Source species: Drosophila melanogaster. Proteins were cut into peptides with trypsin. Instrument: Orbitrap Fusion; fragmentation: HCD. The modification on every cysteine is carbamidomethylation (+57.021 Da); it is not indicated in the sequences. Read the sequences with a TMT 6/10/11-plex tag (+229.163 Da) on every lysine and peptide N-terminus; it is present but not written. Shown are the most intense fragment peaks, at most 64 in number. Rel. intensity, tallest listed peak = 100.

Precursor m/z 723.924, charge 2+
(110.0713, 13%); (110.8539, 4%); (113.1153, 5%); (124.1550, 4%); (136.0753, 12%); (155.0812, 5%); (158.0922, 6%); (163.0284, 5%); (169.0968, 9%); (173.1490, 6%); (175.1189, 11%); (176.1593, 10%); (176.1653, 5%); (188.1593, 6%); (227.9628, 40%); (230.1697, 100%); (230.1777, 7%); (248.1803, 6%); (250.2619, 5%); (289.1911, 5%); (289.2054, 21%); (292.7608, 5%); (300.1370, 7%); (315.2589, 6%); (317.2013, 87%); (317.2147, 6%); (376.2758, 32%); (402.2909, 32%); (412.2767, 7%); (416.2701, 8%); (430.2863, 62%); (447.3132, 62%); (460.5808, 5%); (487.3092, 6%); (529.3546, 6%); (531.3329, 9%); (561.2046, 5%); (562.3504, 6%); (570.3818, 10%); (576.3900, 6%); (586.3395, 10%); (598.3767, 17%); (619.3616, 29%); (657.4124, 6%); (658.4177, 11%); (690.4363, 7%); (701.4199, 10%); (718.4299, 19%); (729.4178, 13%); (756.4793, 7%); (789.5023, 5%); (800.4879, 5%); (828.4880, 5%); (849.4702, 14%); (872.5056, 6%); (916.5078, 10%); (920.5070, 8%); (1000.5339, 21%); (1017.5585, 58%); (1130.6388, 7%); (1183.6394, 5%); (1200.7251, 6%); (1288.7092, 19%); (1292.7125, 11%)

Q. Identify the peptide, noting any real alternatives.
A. SLPAMVGDAK
Estimated confidence: firm, 99%
Other candidates: none

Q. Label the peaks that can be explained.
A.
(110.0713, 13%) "?"; (110.8539, 4%) "?"; (113.1153, 5%) "?"; (124.1550, 4%) "?"; (136.0753, 12%) "?"; (155.0812, 5%) "?"; (158.0922, 6%) "?"; (163.0284, 5%) "?"; (169.0968, 9%) "int(PA)"; (173.1490, 6%) "?"; (175.1189, 11%) "?"; (176.1593, 10%) "?"; (176.1653, 5%) "?"; (188.1593, 6%) "?"; (227.9628, 40%) "?"; (230.1697, 100%) "whole tag"; (230.1777, 7%) "?"; (248.1803, 6%) "?"; (250.2619, 5%) "?"; (289.1911, 5%) "?"; (289.2054, 21%) "a1"; (292.7608, 5%) "?"; (300.1370, 7%) "int(PAM)"; (315.2589, 6%) "?"; (317.2013, 87%) "b1"; (317.2147, 6%) "?"; (376.2758, 32%) "y1"; (402.2909, 32%) "a2"; (412.2767, 7%) "b2-18"; (416.2701, 8%) "?"; (430.2863, 62%) "b2"; (447.3132, 62%) "y2"; (460.5808, 5%) "?"; (487.3092, 6%) "?"; (529.3546, 6%) "?"; (531.3329, 9%) "?"; (561.2046, 5%) "?"; (562.3504, 6%) "?"; (570.3818, 10%) "a4"; (576.3900, 6%) "?"; (586.3395, 10%) "?"; (598.3767, 17%) "b4"; (619.3616, 29%) "y4"; (657.4124, 6%) "?"; (658.4177, 11%) "?"; (690.4363, 7%) "?"; (701.4199, 10%) "a5"; (718.4299, 19%) "y5"; (729.4178, 13%) "b5"; (756.4793, 7%) "?"; (789.5023, 5%) "?"; (800.4879, 5%) "a6"; (828.4880, 5%) "b6"; (849.4702, 14%) "y6"; (872.5056, 6%) "?"; (916.5078, 10%) "?"; (920.5070, 8%) "y7"; (1000.5339, 21%) "b8"; (1017.5585, 58%) "y8"; (1130.6388, 7%) "y9"; (1183.6394, 5%) "?"; (1200.7251, 6%) "?"; (1288.7092, 19%) "?"; (1292.7125, 11%) "?"

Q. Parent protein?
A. Vinculin (Vinc, O46037), residues 679 to 688.

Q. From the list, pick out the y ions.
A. y1, y2, y4, y5, y6, y7, y8 and y9.

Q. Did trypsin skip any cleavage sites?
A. No site was missed.

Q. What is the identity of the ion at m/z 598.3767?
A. Peak at m/z 598.3767, assigned b4: the first 4 residues (SLPA), charge 1+.